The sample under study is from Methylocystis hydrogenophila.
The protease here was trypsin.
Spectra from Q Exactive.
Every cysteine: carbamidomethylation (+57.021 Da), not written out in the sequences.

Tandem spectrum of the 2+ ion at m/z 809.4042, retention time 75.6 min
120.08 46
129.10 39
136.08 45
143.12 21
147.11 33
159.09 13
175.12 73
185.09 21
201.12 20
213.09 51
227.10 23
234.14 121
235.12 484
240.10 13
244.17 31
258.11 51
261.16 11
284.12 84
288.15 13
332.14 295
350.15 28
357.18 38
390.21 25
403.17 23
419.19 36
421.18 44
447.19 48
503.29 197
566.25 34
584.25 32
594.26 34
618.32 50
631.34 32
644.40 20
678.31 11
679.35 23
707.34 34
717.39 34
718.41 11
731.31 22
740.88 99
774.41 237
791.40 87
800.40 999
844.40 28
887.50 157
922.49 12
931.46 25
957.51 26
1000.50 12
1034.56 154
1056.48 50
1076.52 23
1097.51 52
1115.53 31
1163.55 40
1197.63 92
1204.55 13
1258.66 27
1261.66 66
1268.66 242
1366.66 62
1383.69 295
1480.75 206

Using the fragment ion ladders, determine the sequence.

A neutral mass of 1616.794 Da follows from the precursor at m/z 809.4042 with charge 2+.

From the C-terminus, the y series, with water plus one proton (19.018) as its origin:
y1 175.12: +156.10 = R
y3 390.21: +215.09 = a gap, perhaps N + T, or Q + S
y4 503.29: +113.08 = L/I
y5 618.32: +115.03 = D
y6 717.39: +99.07 = V
y7 774.41: +57.02 = G
y8 887.50: +113.09 = L/I
y9 1034.56: +147.06 = F
y10 1197.63: +163.07 = Y
y11 1268.66: +71.03 = A
y12 1383.69: +115.03 = D
y13 1480.75: +97.06 = P
MH+ - last y ion: 137.05 = H

b ladder from the N-terminus, baseline proton = 1.007:
b2 235.12: +234.11 = a gap, perhaps A + Y, or F + S, or H + P
b3 350.15: +115.03 = D
b4 421.18: +71.03 = A
b5 584.25: +163.07 = Y
b6 731.31: +147.06 = F
b7 844.40: +113.09 = L/I
b(n) 1000.50: +156.10 = a gap, perhaps R, or G + V
b(n) 1115.53: +115.03 = D

Putting the steps together: HPDAYFLGVDL<gap 215.09>R. This is not a full sequence. Leu and Ile weigh the same, so both are written L.

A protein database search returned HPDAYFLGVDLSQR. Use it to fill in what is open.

Gap 215.09 -> SQ (215.091)
Whole peptide: calculated 1616.795 Da, measured 1616.794.

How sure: high, 99%
Peak labels: 120.08 [imm(F)], 136.08 [imm(Y)], 175.12 [y1+], 185.09 [int. PD-CO], 201.12 [int. LS], 213.09 [int. PD], 235.12 [b2+], 261.16 [int. FL], 284.12 [int. PDA], 332.14 [b3-H2O+], 350.15 [b3+], 390.21 [y3+], 403.17 [b4-H2O+], 421.18 [b4+], 447.19 [int. PDAY], 503.29 [y4+], 584.25 [b5+], 594.26 [int. PDAYF], 618.32 [y5+], 707.34 [int. PDAYFL], 717.39 [y6+], 731.31 [b6+], 740.88 [y13++], 774.41 [y7+], 800.40 [prec-H2O++], 844.40 [b7+], 887.50 [y8+], 1000.50 [b9+], 1034.56 [y9+], 1097.51 [b10-H2O+], 1115.53 [b10+], 1197.63 [y10+], 1268.66 [y11+], 1366.66 [y12-NH3+], 1383.69 [y12+], 1480.75 [y13+]